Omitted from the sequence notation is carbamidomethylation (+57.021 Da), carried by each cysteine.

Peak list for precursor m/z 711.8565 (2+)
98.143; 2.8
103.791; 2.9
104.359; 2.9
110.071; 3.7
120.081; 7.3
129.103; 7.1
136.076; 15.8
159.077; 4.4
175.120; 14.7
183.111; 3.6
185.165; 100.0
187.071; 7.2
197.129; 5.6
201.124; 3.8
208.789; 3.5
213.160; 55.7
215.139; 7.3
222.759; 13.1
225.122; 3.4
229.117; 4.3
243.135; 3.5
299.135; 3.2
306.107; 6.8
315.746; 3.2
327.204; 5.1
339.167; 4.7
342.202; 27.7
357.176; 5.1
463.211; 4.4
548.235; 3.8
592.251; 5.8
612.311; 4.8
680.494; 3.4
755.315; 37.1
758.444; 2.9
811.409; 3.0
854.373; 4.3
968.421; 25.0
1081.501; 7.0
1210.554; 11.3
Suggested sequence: LVELNVYEQCR (very high)
Modifications: only the fixed ones; Calculated monoisotopic mass: 1421.6973 Da; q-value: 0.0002; Source protein: Carbonic anhydrase (cas2, C1L336); Position in protein: 220-230; Organism: Sordaria macrospora
Peak annotations: imm(Y) (136.076); y1 (175.120); a2 (185.165); int(VE-CO) (201.124); b2 (213.160); int(EL-CO) (215.139); int(EL-H2O) (225.122); int(VE) (229.117); int(EL) (243.135); int(LNV) (327.204); int(ELN-H2O) (339.167); b3 (342.202); int(ELN) (357.176); y3 (463.211); y4 (592.251); y5 (755.315); y6 (854.373); y7 (968.421); y8 (1081.501); y9 (1210.554)

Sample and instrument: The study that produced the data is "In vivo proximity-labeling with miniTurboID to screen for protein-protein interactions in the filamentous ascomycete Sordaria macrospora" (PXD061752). Organism: Sordaria macrospora. Enzyme: trypsin. MS/MS acquired on Q Exactive HF. Fragments with a clear isotope pattern were recalculated as singly charged ions.